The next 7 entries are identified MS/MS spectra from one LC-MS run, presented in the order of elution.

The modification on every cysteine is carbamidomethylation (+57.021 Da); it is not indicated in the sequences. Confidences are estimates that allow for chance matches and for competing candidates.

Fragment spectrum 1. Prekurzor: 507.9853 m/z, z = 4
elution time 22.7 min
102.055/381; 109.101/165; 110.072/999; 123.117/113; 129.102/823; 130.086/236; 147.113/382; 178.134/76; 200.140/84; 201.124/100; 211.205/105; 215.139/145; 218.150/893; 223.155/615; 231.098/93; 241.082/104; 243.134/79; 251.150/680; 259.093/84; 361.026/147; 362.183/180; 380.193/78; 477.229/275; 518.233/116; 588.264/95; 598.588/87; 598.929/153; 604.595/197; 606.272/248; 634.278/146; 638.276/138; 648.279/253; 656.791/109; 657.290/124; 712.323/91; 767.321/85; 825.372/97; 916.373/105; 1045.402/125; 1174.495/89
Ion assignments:
147.113 → y1
218.150 → y2
477.229 → y5
606.272 → y6
825.372 → y14++
251.150 → b2
380.193 → b3
638.276 → b5
767.321 → b6
648.279 → b10++
712.323 → b11++
518.233 → b12+++
604.595 → b15+++
129.102 → y1-H2O
130.086 → y1-NH3
200.140 → y2-H2O
201.124 → y2-NH3
588.264 → y6-H2O
362.183 → b3-H2O
223.155 → a2
215.139 → LE-CO internal
231.098 → EE-CO internal
241.082 → EE-H2O internal
243.134 → LE internal
259.093 → EE internal
102.055 → Imm-E
110.072 → Imm-H
Likeliest peptide: HLEEEEERNEKEGSDAK, confident, 99%
Formula: C81H129N25O36
Order not fixed by the main ion series: H1-L2, E7-E10, G13-D15

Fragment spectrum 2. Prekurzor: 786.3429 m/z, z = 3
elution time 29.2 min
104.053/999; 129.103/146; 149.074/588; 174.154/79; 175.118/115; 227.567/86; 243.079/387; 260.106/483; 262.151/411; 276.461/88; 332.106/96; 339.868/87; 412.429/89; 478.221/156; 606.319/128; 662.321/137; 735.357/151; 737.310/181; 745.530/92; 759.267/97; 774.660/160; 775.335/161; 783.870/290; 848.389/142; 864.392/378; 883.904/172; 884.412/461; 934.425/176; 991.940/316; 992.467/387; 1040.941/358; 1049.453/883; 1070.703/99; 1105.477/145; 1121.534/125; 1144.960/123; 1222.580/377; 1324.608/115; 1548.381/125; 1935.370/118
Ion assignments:
175.118 → y1
262.151 → y2
478.221 → y4
606.319 → y5
735.357 → y6
864.392 → y7
1121.534 → y9
1222.580 → y10
662.321 → y11++
783.870 → y13++
848.389 → y14++
883.904 → y15++
934.425 → y16++
991.940 → y17++
1049.453 → y18++
260.106 → b2
1040.941 → y18-NH3++
243.079 → b2-NH3
332.106 → N(deam)DT internal
104.053 → Imm-M
Likeliest peptide: MQN(deam)DTAENETTEKEEKSESR, confident, 99%
Formula: C91H149N27O44S
Order not fixed by the main ion series: M1-Q2, N8-E9, E12-K13, S17-E18

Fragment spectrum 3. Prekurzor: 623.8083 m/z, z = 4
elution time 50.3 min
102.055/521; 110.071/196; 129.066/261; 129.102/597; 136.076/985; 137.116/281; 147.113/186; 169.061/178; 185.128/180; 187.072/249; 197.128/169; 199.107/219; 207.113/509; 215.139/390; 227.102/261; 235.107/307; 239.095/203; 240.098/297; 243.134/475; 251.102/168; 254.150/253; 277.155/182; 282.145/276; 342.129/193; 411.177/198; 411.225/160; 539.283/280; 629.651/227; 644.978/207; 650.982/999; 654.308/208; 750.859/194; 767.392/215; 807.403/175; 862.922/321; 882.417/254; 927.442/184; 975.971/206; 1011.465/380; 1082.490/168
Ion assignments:
147.113 → y1
862.922 → y14++
927.442 → y15++
975.971 → y16++
650.982 → y16+++
187.072 → b2
129.102 → y1-H2O
539.283 → y9-NH3++
169.061 → b2-H2O
282.145 → b3-H2O
102.055 → a1
342.129 → PED internal
Likeliest peptide: EGLELPEDEEEKKKM(ox)EESKAK, fairly confident, 90%
Formula: C104H174N26O42S
Order not fixed by the main ion series: E1-G2, L3-L5, D8-A20

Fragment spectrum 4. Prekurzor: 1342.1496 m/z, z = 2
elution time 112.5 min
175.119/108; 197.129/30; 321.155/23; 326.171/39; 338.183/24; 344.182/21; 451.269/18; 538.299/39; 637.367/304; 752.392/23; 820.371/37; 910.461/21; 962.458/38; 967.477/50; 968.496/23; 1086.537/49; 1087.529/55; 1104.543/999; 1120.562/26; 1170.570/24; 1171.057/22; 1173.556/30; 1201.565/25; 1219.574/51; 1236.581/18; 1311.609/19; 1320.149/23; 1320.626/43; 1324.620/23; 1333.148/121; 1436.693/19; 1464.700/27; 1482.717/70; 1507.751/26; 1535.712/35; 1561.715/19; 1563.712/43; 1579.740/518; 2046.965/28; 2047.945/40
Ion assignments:
175.119 → y1
338.183 → y2
451.269 → y3
538.299 → y4
637.367 → y5
752.392 → y6
910.461 → y8
967.477 → y9
1104.543 → y10
1219.574 → y11
1563.712 → y14
962.458 → y17++
344.182 → b3
1120.562 → b10
1464.700 → b13
1579.740 → b14
1173.556 → b22++
321.155 → y2-NH3
1086.537 → y10-H2O
1087.529 → y10-NH3
1201.565 → y11-H2O
197.129 → b2-H2O
326.171 → b3-H2O
1561.715 → b14-H2O
1333.148 → p-H2O++
Likeliest peptide: ITEVTSEGFRGTWDHGASDVSLYR, confident, 99%
Formula: C117H175N33O40
Order not fixed by the main ion series: I1-E3, V4-E7, G8-R10, G11-W13, A17-S18

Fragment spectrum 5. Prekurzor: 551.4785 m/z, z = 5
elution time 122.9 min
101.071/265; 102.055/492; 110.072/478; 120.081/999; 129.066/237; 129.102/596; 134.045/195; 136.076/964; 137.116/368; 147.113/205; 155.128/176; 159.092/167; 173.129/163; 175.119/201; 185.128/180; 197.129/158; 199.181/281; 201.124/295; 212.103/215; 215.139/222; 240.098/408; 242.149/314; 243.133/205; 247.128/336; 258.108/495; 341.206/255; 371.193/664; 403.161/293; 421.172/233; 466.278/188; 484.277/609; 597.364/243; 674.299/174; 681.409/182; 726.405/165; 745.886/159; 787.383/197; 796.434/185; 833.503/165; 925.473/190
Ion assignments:
147.113 → y1
466.278 → y3
681.409 → y5
341.206 → y5++
796.434 → y6
925.473 → y7
745.886 → y12++
258.108 → b2
421.172 → b3
129.102 → y1-H2O
240.098 → b2-H2O
403.161 → b3-H2O
102.055 → a1
212.103 → PN internal
215.139 → LE-CO internal
243.133 → LE internal
101.071 → Imm-Q
110.072 → Imm-H
120.081 → Imm-F
136.076 → Imm-Y
Likeliest peptide: EQYIPNEEFLHSDLLEDSKYRK, fairly confident, 90%
Formula: C123H185N31O41
Order not fixed by the main ion series: E1-Q2, I4-L10, H11-L15, S18-K19, Y20-R21

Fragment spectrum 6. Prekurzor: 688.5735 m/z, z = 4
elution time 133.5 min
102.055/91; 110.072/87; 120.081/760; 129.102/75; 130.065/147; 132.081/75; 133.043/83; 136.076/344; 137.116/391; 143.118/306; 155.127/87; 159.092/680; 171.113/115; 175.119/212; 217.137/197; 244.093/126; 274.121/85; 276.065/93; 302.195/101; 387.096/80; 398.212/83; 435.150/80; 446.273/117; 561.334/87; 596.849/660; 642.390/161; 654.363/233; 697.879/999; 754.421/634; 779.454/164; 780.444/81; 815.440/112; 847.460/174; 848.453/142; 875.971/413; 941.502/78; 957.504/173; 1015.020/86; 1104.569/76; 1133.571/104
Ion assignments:
175.119 → y1
446.273 → y4
642.390 → y6
779.454 → y7
561.334 → y10++
596.849 → y11++
654.363 → y12++
697.879 → y13++
754.421 → y14++
847.460 → y15++
875.971 → y16++
957.504 → y17++
1015.020 → y18++
435.150 → b4
143.118 → VA-CO internal
171.113 → VA internal
244.093 → DQ internal
276.065 → CD internal
110.072 → Imm-H
120.081 → Imm-F
133.043 → Imm-C(cam)
136.076 → Imm-Y
159.092 → Imm-W
Likeliest peptide: N(deam)GFDQCDYGWLSDASVRHPVTVAR, fairly confident, 95%
Formula: C119H175N35O39S
Order not fixed by the main ion series: N1-D4, Q5-C6, S15-R17, P19-V20, T21-A23

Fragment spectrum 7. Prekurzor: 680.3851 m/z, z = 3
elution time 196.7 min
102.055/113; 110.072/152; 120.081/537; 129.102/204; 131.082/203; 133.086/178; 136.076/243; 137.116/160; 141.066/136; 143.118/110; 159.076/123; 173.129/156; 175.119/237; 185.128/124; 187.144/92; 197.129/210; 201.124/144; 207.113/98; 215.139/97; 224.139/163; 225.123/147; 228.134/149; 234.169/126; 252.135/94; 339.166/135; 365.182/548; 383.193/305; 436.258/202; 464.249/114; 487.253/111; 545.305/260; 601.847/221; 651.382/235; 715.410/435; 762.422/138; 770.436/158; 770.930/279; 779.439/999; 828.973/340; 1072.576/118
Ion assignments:
175.119 → y1
545.305 → y9++
601.847 → y10++
651.382 → y11++
715.410 → y12++
779.439 → y13++
828.973 → y14++
225.123 → b2
383.193 → b4
1072.576 → y9-NH3
770.436 → y13-H2O++
770.930 → y13-NH3++
207.113 → b2-H2O
365.182 → b4-H2O
464.249 → b5-H2O
197.129 → a2
131.082 → GT-CO internal
141.066 → GT-H2O internal
159.076 → GT internal
173.129 → TV-CO internal
187.144 → LT-CO internal
201.124 → TV internal
215.139 → LT internal
228.134 → VQ internal
102.055 → Imm-E
Likeliest peptide: (pyro)-QLGTVQQVISERVTQLTR, fairly confident, 90%
Formula: C87H151N27O29
Order not fixed by the main ion series: Q1-L2, G3-T4, S10-T17

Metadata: Material from Homo sapiens was analysed. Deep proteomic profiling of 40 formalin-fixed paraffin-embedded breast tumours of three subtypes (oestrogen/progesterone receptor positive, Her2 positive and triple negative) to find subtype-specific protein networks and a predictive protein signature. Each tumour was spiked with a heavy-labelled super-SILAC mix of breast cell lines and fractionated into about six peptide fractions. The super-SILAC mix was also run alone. Protein digestion was performed with trypsin. Which fragmentation method? HCD.